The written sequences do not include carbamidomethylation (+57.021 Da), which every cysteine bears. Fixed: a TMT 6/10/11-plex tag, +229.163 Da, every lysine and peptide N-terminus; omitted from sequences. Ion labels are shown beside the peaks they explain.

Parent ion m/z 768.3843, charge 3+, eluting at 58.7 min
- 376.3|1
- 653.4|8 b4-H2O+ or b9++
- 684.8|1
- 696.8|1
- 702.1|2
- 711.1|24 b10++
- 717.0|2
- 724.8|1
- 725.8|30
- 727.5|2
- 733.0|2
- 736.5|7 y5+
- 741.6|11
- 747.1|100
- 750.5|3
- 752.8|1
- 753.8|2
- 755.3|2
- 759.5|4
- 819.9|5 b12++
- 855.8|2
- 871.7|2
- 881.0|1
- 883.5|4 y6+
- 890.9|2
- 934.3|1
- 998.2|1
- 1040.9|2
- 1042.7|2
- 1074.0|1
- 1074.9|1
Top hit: LAEQAERYDDM[Oxidation]AAAM[Oxidation]K
Chance of being right: 0.65
Other possibilities: LAEQAERYDDM[Oxidation]ASAMK 0.35
Different peptides fit this precursor.
Precursor neutral mass: 2302.131 Da

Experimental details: Sample organism: Homo sapiens. Sample conditions: run type: fraction series; material: hiPSC-derived pancreatic endocrine cells and adult pancreatic islets (mixed in TMT pool); extract: basic pH reversed-phase peptide fraction. Digestion was done with trypsin. Data were collected with CID fragmentation on Orbitrap Fusion. Expect fragment mass errors of up to 0.5 m/z.